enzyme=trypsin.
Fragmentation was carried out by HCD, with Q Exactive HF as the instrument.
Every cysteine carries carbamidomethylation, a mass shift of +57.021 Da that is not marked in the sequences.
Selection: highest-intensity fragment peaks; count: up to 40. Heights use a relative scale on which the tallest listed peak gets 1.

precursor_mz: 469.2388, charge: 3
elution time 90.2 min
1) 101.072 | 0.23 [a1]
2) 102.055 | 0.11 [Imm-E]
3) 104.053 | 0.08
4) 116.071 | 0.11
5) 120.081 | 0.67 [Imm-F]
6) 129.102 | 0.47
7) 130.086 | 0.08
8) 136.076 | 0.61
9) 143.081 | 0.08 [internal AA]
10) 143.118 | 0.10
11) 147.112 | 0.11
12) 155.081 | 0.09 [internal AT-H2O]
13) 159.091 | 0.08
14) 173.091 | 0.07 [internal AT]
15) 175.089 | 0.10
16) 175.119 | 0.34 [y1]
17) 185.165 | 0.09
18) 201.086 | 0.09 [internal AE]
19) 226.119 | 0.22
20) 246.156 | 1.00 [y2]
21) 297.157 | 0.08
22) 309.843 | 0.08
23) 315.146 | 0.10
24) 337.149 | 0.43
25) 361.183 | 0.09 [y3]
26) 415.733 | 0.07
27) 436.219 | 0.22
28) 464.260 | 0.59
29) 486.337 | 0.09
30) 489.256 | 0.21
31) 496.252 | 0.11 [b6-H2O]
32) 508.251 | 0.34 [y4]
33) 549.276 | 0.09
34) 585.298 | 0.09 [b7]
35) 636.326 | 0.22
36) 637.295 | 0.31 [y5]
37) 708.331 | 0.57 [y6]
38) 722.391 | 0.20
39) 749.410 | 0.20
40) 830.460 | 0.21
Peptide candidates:
- QAAATAALAEFDAR	99%
Modified residues: none | Formula: C60H96N18O21 | Calculated monoisotopic mass: 1404.6997 Da | Error: -3.7 ppm | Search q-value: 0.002